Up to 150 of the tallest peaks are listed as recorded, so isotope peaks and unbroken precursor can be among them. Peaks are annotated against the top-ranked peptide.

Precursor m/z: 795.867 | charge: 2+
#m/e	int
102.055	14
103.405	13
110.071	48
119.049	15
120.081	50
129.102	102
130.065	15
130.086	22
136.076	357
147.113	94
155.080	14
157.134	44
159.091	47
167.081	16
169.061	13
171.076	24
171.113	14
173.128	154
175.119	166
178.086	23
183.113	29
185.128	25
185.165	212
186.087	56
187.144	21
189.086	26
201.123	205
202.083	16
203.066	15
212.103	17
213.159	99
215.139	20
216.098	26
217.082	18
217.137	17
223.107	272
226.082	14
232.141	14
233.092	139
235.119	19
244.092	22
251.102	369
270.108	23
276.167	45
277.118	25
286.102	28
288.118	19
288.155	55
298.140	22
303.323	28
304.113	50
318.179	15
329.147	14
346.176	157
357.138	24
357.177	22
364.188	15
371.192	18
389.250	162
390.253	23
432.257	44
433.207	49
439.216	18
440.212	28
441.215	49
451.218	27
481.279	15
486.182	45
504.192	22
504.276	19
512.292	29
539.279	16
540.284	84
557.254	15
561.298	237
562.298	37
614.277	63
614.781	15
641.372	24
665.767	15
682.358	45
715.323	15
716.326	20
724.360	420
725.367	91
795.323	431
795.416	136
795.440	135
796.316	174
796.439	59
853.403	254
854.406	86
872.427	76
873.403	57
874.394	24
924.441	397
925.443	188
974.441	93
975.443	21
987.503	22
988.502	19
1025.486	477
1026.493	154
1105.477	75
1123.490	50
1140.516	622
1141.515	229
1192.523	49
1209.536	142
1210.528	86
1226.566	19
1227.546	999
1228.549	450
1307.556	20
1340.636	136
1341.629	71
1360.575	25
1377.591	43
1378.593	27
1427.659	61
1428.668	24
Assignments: 175.119 -> y1 | 276.167 -> y2 | 389.250 -> y3 | 504.276 -> y4 | 561.298 -> y5 | 724.360 -> y6 | 853.403 -> y7 | 924.441 -> y8 | 1025.486 -> y9 | 1140.516 -> y10 | 1227.546 -> y11 | 614.277 -> y11²⁺ | 1340.636 -> y12 | 1427.659 -> y13 | 251.102 -> b2 | 364.188 -> b3 | 451.218 -> b4 | 1123.490 -> y10-NH3 | 1209.536 -> y11-H2O | 233.092 -> b2-H2O | 346.176 -> b3-H2O | 433.207 -> b4-H2O | 223.107 -> a2 | 173.128 -> internal SI-CO | 183.113 -> internal SI-H2O | 187.144 -> internal LT-CO | 189.086 -> internal N(deam)T-CO | 201.123 -> internal SI | 203.066 -> internal SN(deam) | 215.139 -> internal LT | 217.082 -> internal N(deam)T | 270.108 -> internal N(deam)TA-H2O | 286.102 -> internal SN(deam)T-H2O | 288.118 -> internal N(deam)TA | 288.155 -> internal SIS | 304.113 -> internal SN(deam)T | 102.055 -> Imm-E | 136.076 -> Imm-Y | 390.253 -> y3 13C | 562.298 -> y5 13C | 614.781 -> y11²⁺ 13C | 725.367 -> y6 13C | 854.406 -> y7 13C | 925.443 -> y8 13C | 1026.493 -> y9 13C | 1141.515 -> y10 13C | 1228.549 -> y11 13C | 1341.629 -> y12 13C | 1428.668 -> y13 13C
Assignment: YSISN(deam)TAEYGDLTR
Confidence: firm, 99%
Could also be: none close
Modified residues: deamidation on N5; Formula: C68H103N17O27; Calculated mass: 1589.7209 Da; Intensity explained: 70%; Backbone bonds with an ion: 13 of 13; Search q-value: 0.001; Measured neutral mass: 1589.719 Da; Residues whose order the peaks leave open: none

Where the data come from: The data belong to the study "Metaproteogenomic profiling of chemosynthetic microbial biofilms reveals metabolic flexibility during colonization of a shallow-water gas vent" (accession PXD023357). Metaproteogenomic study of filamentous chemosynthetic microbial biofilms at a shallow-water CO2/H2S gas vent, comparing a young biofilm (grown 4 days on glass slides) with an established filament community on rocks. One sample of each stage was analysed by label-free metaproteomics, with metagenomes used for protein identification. Proteins extracted in Laemmli buffer with DTT, sonication, 95 °C, then urea; SDS-PAGE in-gel tryptic digest; label-free nanoLC-MS/MS on C18 with Q Exactive HF, data-dependent top-20 HCD; X!Tandem search against metagenomes. Recorded for this sample: organism: microbial mat metagenome (Epsilon- and Gammaproteobacteria); material: filamentous microbial biofilm; setting: shallow-water marine gas vent, about 3 m depth; extract: total protein, Laemmli buffer and urea, in-gel trypsin digest; method: label-free nanoLC-MS/MS, C18, Q Exactive HF, data-dependent acquisition. Proteins were cut into peptides with trypsin.